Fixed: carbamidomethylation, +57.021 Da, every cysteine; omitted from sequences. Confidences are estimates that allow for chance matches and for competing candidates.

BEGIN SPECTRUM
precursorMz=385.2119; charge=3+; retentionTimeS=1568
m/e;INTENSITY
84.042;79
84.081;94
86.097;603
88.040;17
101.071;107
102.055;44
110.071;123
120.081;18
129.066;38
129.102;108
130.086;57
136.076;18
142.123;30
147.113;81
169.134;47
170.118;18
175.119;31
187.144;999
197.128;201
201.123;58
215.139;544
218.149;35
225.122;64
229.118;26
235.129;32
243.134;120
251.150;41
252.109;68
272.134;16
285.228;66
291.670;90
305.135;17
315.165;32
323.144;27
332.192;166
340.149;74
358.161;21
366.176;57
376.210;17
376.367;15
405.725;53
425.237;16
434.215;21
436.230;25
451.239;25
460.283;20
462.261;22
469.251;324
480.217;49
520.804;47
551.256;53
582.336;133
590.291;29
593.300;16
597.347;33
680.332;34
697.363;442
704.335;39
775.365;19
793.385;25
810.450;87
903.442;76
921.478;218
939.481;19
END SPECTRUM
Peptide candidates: {"TLEIDIHNAK": "99%"}
Chemical formula: C50H84N14O17
Calculated mass: 1152.6139 Da
Intensity explained: 85%
Backbone bonds with an ion: 8 of 9
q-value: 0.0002
From protein: Aminopeptidase (SMACR_00380, A0A8S8ZP02)
Location: 159-168
Protein's organism: Sordaria macrospora
Peptide ends: one end was not made by the enzyme
Stretches of unproven order: T1-L2
Fragment matches: y1 = 147.11, y2 = 218.15, y3 = 332.19, y4 = 469.25, y4++ = 235.13, y5 = 582.34, y5++ = 291.67, y6 = 697.36, y7 = 810.45, y7++ = 405.73, y8 = 939.48, b2 = 215.14, y1-H2O = 129.10, y1-NH3 = 130.09, y2-NH3 = 201.12, y3-NH3 = 315.17, y4-H2O = 451.24, y6-NH3 = 680.33, y8-H2O = 921.48, b2-H2O = 197.13, a2 = 187.14, internal LE-H2O = 225.12, internal ID = 229.12, internal LE = 243.13, internal IH = 251.15, internal HN = 252.11, internal HNA = 323.14, internal EID-H2O = 340.15, internal EID = 358.16, internal DIH = 366.18, internal IHNA = 436.23, internal DIHN = 480.22, imm(K-NH3) = 84.08, imm(L/I) = 86.10, imm(D) = 88.04, imm(E) = 102.06, imm(H) = 110.07

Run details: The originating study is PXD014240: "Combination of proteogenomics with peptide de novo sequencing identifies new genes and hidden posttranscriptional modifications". The biological material was derived from Sordaria macrospora. Conditions of this sample: strain: R19027 (wild type); genotype: wild type; genome: PRJNA391581; material: mycelium; time: 7 days; medium: BMM liquid medium; method: trypsin digestion, pH 8. Peptides were generated by digestion with trypsin.